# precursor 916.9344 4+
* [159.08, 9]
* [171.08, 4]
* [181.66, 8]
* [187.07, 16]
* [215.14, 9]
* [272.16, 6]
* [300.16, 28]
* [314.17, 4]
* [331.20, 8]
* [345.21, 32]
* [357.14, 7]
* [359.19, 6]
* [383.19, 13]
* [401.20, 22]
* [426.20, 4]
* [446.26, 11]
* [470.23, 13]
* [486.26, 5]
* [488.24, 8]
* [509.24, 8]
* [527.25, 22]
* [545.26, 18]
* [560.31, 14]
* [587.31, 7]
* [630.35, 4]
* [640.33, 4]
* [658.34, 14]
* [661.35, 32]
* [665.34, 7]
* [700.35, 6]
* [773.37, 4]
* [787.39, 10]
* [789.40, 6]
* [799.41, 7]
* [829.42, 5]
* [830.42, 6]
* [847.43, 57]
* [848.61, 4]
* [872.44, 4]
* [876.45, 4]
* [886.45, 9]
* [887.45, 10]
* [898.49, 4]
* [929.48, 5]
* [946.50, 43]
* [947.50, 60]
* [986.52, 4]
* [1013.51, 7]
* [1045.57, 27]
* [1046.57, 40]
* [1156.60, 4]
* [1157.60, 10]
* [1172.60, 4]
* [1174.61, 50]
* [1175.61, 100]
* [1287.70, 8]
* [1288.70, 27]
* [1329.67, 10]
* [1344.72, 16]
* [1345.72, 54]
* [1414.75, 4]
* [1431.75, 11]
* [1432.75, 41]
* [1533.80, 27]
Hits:
1. RNEAASAVVDVDESESAESFELPGADLSGEELSVR	about even, 60%
2. another sequence or form	about even, 40%
Peak identities: [(1175.61, "y11"), (1157.60, "y11-18"), (1329.67, "y13"), (1013.51, "b10"), (799.41, "b8"), (665.34, "y13(2+)"), (789.40, "y7"), (700.35, "b7"), (486.26, "y9-18(2+)"), (876.45, "y8"), (898.49, "b9")]

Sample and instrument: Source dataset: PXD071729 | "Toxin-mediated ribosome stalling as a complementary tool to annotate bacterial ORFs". The material is from Mycobacterium tuberculosis H37Rv. The sample was digested using trypsin. The measurements were made on Orbitrap Eclipse.